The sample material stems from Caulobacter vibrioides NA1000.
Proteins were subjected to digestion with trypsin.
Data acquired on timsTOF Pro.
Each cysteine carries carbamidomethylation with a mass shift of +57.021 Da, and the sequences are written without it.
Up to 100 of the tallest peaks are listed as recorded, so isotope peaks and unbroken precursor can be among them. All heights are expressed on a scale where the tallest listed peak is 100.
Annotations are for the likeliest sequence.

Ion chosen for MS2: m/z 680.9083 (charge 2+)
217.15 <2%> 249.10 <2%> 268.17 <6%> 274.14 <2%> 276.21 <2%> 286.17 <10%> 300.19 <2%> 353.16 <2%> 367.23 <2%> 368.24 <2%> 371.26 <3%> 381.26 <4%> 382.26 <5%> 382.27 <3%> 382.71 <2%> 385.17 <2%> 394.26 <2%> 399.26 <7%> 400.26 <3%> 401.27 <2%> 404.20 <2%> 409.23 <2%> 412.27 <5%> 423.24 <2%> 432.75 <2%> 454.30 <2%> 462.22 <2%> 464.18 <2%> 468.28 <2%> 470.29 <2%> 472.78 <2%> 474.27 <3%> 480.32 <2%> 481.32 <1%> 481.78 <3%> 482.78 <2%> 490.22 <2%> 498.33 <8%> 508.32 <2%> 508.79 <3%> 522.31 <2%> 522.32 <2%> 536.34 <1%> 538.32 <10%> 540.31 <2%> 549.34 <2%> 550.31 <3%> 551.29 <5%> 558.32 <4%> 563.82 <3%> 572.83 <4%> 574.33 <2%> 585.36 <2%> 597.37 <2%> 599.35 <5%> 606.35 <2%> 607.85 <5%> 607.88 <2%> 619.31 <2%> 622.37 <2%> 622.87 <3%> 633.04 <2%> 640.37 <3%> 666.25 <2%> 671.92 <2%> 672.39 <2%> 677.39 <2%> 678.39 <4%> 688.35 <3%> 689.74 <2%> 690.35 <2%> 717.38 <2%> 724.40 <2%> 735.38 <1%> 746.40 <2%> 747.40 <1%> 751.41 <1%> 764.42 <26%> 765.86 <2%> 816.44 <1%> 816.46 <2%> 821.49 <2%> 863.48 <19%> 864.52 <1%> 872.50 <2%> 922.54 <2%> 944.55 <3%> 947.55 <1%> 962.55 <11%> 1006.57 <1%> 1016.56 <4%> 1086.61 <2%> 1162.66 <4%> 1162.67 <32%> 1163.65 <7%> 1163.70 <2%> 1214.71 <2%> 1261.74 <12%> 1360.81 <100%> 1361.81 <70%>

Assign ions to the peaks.
412.27 (y3), 677.39 (y5), 764.42 (y6), 382.71 (y6^2), 863.48 (y7), 962.55 (y8), 481.78 (y8^2), 538.32 (y9^2), 1162.67 (y10), 1261.74 (y11), 286.17 (b3), 399.26 (b4), 498.33 (b5), 821.49 (b8), 1086.61 (b10), 1214.71 (b11), 607.85 (b11^2), 394.26 (y3-H2O), 746.40 (y6-H2O), 423.24 (y7-H2O^2), 944.55 (y8-H2O), 472.78 (y8-H2O^2), 572.83 (y10-H2O^2), 622.37 (y11-H2O^2), 268.17 (b3-H2O), 381.26 (b4-H2O), 480.32 (b5-H2O), 599.35 (b11-NH3^2), 371.26 (a4), 672.39 (parent-NH3^2), 1360.81 (parent), 300.19 (internal VSI), 490.22 (internal SHQH), 622.87 (y11-H2O^2 M+1), 747.40 (y6-H2O M+1), 1361.81 (parent M+1)

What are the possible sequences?
VVSIVVSHQHKK (99%)